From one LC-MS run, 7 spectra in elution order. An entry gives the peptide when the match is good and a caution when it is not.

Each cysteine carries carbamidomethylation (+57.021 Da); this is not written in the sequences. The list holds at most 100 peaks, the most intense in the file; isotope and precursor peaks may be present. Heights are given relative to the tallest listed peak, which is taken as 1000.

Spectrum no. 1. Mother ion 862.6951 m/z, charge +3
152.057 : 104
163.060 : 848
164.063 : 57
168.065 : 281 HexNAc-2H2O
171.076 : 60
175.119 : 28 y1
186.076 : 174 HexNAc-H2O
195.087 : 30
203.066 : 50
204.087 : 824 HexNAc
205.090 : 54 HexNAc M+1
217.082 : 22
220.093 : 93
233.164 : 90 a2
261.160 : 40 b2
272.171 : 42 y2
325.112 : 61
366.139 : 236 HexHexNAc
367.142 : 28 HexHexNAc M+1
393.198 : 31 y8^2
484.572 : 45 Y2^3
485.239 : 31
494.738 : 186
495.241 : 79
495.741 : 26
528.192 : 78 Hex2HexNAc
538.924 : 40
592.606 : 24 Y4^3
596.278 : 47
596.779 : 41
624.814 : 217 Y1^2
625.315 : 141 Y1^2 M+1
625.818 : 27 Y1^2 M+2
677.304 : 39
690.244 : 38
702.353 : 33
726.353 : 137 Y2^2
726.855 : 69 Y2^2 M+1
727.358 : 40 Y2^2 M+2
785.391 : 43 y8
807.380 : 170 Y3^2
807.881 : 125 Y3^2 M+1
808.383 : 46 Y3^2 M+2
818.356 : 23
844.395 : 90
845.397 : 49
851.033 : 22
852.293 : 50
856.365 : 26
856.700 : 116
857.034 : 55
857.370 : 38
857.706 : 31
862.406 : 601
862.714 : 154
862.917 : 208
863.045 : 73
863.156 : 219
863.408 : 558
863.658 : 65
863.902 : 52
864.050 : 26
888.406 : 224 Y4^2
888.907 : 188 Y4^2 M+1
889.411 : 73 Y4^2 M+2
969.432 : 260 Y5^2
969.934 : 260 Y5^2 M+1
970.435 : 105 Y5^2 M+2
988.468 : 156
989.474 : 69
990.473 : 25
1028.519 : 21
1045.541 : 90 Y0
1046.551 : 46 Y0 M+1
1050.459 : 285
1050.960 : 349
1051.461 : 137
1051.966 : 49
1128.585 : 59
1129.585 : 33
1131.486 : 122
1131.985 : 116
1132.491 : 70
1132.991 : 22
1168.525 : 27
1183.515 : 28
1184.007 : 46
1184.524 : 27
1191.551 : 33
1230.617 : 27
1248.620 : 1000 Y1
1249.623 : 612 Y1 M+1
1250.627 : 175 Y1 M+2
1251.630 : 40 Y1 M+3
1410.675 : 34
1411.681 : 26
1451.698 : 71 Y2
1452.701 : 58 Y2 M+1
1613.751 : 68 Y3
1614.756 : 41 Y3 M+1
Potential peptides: {"FLPSN[Glycan:HexNAc2Hex7]GSAPR": "highly likely, 90%"}
Precursor mass error: -0.1 ppm
Explained intensity: 51%
Precursor neutral mass: 2585.063 Da

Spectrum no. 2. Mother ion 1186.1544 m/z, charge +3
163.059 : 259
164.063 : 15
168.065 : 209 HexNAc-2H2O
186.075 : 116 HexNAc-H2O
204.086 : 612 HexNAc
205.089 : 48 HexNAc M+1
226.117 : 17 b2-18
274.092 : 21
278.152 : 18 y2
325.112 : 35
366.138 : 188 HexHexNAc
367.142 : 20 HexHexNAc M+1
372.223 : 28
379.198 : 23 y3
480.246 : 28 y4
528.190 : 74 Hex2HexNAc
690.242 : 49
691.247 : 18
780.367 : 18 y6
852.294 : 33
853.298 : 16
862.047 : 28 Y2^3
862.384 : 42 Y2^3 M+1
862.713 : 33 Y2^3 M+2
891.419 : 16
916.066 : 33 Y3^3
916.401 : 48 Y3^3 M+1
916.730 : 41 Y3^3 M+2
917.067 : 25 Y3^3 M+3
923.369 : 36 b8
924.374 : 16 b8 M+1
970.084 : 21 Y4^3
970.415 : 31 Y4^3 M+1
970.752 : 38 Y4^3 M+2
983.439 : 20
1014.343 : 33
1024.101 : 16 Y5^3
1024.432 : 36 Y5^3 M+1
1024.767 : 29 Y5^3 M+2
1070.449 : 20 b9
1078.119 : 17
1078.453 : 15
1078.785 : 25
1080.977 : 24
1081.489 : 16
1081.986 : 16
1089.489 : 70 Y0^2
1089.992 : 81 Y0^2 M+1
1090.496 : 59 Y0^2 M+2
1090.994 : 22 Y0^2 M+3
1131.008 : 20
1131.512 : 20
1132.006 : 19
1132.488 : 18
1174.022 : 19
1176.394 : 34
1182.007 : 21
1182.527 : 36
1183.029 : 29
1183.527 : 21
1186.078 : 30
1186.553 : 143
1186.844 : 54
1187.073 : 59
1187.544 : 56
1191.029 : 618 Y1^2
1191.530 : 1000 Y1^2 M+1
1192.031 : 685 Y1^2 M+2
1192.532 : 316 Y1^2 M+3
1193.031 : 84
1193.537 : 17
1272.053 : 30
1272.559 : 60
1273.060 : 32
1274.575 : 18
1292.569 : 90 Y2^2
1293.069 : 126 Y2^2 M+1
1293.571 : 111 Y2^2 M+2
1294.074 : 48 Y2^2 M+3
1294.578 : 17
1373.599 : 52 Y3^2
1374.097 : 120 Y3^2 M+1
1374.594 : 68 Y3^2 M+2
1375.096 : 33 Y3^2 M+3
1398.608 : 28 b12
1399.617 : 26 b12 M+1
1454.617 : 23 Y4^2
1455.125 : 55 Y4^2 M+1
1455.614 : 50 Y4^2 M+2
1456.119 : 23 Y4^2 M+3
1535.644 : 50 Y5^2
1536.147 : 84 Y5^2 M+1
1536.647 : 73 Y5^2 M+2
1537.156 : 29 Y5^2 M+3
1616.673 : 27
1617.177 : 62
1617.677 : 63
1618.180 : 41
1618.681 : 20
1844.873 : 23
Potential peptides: {"KDYGSQEDFTQVWNTTMK carrying about 1378 Da of N-glycan of unsettled composition": "highly likely, 90%"}
Precursor neutral mass: 3555.441 Da

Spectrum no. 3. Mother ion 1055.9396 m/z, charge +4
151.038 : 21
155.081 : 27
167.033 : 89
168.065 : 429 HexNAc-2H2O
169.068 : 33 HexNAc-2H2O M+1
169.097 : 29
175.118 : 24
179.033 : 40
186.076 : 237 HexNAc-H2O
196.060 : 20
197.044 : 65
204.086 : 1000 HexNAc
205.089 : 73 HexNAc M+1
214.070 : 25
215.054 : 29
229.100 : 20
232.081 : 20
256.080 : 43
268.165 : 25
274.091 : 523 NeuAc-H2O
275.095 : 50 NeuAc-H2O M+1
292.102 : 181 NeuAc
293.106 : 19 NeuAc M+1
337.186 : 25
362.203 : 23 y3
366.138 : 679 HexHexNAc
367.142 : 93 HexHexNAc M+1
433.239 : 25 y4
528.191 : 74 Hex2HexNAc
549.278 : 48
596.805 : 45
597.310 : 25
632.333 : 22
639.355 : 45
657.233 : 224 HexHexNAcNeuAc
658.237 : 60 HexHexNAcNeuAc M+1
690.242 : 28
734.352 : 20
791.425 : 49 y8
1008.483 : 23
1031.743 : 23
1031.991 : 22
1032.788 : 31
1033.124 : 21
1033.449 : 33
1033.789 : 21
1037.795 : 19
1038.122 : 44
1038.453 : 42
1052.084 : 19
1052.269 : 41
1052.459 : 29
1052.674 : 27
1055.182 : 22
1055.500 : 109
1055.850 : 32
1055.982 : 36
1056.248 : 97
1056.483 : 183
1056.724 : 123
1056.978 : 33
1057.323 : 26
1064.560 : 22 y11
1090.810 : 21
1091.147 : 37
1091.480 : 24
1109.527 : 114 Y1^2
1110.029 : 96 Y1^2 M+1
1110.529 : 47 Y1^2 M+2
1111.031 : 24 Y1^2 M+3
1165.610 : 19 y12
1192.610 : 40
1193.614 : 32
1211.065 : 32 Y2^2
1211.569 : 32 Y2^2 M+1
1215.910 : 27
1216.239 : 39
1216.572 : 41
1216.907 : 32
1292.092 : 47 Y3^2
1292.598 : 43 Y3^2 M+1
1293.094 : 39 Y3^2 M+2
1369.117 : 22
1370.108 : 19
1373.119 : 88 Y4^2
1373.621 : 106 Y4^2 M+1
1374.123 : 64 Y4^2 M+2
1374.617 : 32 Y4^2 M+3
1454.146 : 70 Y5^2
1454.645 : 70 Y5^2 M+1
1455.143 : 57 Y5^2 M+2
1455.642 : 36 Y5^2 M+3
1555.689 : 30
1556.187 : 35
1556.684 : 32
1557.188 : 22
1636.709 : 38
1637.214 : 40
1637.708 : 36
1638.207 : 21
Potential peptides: {"VIDFN[Glycan:HexNAc4Hex5NeuAc2]CTTSSVSSALANTK selected as M+1": "highly likely, 90%"}
Explained intensity: 67%
Precursor neutral mass: 4219.729 Da (M+1 peak)

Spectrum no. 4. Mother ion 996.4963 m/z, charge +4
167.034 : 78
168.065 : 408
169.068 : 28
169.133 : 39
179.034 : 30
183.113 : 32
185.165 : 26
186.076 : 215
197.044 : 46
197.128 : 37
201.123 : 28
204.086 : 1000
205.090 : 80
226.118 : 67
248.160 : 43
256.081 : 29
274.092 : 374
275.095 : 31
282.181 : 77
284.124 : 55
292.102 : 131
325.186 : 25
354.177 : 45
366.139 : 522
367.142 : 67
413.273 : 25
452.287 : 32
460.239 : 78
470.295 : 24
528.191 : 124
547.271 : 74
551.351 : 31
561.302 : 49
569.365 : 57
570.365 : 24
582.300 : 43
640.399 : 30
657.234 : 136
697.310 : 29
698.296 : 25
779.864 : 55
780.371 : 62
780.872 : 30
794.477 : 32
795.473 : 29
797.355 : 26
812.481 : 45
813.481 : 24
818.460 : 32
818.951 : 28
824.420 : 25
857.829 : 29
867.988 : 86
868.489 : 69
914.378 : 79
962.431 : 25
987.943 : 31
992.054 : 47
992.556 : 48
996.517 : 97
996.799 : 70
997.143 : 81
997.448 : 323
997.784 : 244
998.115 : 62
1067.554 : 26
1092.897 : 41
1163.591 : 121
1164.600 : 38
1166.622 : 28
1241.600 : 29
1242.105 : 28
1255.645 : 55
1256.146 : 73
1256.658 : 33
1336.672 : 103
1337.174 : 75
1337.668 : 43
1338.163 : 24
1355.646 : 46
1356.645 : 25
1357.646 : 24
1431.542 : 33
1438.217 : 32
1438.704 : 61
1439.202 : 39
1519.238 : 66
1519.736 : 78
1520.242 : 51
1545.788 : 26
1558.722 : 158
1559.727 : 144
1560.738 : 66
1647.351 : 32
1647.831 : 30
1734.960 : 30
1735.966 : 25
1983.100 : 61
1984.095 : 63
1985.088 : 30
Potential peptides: none found
Precursor neutral mass: 3981.956 Da

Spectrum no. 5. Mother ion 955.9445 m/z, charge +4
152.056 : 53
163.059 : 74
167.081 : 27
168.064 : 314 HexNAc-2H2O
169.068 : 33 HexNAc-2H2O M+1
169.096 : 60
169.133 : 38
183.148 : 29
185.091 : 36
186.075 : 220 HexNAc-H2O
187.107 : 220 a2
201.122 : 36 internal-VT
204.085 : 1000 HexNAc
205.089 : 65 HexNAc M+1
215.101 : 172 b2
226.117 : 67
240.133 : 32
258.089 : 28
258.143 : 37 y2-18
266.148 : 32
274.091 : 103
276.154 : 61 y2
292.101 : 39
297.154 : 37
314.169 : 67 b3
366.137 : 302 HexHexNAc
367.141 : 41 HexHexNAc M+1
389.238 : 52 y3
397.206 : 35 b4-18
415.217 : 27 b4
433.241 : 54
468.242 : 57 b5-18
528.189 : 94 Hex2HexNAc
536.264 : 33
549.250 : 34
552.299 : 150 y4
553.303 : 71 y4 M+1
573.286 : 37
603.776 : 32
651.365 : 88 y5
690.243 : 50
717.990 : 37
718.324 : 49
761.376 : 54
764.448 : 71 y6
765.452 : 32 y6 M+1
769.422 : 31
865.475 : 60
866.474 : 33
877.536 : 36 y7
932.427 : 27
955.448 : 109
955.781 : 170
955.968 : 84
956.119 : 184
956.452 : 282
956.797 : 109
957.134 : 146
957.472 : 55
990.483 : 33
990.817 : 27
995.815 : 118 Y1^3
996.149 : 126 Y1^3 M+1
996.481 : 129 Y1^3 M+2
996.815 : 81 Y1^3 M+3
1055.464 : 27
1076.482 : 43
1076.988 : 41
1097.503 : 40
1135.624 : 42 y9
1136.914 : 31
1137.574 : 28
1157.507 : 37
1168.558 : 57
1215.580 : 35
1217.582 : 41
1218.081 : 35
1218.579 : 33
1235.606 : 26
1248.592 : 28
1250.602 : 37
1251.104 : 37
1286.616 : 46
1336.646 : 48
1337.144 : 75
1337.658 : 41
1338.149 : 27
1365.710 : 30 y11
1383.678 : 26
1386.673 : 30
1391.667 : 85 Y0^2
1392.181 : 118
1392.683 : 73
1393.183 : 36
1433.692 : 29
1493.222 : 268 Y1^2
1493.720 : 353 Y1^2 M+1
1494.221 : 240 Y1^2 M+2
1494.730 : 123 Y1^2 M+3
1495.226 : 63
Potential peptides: {"DVVTAAGDM[Oxidation]LKDNATEEEILVYLEK carrying about 1038 Da of N-glycan of unsettled composition": "highly likely, 90%"}
Precursor neutral mass: 3819.749 Da

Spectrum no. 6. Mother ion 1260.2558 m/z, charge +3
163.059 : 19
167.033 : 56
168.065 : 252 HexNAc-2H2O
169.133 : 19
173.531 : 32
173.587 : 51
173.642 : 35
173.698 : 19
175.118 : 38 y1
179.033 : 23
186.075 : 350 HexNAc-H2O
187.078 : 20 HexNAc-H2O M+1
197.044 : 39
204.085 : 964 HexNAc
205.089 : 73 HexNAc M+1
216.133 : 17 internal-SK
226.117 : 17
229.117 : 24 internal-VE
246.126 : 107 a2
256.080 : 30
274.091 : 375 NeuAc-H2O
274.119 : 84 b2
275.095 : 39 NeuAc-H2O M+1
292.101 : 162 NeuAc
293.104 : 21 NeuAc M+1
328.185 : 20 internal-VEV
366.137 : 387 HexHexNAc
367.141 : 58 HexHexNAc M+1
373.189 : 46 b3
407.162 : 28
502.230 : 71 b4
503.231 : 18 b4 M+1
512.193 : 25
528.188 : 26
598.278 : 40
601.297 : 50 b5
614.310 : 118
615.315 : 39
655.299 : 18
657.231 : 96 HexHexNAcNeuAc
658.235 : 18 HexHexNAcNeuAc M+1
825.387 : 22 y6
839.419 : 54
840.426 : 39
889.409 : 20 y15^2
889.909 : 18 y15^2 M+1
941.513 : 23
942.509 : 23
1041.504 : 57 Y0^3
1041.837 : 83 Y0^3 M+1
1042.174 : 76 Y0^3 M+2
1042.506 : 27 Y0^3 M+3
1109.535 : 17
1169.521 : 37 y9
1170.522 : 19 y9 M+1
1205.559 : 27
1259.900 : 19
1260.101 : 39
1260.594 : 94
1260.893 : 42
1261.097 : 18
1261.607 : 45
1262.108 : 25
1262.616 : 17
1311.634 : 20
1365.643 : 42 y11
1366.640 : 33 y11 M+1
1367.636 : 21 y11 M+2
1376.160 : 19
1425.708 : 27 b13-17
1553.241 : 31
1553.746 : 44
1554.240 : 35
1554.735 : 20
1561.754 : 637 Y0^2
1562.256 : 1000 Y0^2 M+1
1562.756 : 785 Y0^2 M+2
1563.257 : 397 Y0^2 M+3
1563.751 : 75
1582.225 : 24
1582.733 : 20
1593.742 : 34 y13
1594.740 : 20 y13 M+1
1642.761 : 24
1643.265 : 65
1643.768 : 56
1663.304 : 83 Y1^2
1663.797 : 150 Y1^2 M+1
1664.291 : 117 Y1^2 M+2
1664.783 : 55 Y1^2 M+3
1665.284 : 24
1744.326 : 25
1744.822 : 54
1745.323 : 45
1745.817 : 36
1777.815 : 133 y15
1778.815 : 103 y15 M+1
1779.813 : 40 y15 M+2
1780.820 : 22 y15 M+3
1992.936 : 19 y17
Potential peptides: {"CIVEVISDTLSKPSPMPVSQECFETLR with O-linked sugar of composition HexNAc1Hex1NeuAc1 (+656.228 Da) (unlocalised)": "highly likely, 90%"}
Precursor neutral mass: 3777.746 Da

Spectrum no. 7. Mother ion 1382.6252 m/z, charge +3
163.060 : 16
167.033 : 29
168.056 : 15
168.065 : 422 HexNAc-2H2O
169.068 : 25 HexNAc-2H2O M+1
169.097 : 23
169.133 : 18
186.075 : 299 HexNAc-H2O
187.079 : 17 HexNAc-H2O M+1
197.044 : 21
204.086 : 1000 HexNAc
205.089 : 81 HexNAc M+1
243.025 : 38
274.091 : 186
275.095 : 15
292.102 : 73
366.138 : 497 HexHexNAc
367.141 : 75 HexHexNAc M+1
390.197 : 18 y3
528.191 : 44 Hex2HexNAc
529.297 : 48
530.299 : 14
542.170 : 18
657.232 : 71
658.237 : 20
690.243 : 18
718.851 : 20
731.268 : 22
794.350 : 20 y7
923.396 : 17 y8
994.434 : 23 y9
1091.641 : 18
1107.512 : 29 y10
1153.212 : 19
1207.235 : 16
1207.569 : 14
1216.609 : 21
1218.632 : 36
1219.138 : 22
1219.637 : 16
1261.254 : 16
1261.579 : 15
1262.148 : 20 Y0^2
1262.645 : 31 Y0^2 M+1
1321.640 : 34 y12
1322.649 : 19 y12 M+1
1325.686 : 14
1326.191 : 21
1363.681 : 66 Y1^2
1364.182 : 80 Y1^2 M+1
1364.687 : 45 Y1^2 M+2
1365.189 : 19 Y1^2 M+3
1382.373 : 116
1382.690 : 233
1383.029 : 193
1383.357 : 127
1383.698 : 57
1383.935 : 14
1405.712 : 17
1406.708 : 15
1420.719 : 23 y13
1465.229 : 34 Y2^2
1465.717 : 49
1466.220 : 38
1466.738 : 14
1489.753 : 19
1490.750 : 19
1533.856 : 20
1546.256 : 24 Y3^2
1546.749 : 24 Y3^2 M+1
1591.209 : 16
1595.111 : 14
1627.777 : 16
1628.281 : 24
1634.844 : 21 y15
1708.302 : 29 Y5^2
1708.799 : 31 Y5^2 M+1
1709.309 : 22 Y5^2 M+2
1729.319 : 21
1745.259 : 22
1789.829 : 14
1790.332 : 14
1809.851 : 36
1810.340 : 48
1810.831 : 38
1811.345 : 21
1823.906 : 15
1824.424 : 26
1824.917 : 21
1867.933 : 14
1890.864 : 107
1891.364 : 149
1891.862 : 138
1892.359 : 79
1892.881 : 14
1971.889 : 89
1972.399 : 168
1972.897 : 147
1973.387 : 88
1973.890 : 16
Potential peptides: {"ADDKFVNVTIVTILAETTSDNEK, glycosylated (about 1623 Da of glycan, composition uncertain)": "highly likely, 90%"}
Precursor neutral mass: 4144.854 Da

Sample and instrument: Digestion protease: trypsin. Precursor fragmentation: HCD.